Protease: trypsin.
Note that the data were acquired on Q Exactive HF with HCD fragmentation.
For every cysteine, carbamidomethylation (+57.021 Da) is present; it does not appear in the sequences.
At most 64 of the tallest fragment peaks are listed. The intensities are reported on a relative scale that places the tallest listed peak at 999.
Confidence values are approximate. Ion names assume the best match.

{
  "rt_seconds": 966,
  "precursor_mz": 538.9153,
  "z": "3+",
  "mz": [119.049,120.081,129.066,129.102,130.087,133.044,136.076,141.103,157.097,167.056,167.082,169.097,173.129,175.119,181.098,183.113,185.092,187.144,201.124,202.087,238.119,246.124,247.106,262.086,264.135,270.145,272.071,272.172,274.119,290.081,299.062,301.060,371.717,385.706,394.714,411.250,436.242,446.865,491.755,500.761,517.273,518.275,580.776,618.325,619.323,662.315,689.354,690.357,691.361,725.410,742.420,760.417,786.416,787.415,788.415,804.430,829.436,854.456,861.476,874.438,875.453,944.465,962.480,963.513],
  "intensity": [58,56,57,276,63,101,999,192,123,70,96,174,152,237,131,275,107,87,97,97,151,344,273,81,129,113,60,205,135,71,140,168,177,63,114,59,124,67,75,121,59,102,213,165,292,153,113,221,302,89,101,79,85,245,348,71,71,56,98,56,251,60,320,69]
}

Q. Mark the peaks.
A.
- 175.119: y1
- 272.172: y2
- 742.420: y6
- 371.717: y6 2+
- 436.242: y7 2+
- 500.761: y8 2+
- 580.776: y9 2+
- 662.315: y10 2+
- 411.250: y3-NH3
- 725.410: y6-NH3
- 854.456: y7-NH3
- 491.755: y8-H2O 2+
- 274.119: b2-H2O
- 264.135: a2
- 133.044: C(cam) immonium
- 136.076: Y immonium

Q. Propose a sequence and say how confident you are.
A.
1) QYYCEESNLRPR, very high

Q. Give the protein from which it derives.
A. Cullin-8 (RTT101, P47050), residues 273 to 284.

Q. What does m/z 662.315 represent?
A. Peak m/z 662.315 -> y10 2+: the last 10 residues (YCEESNLRPR), charge 2+.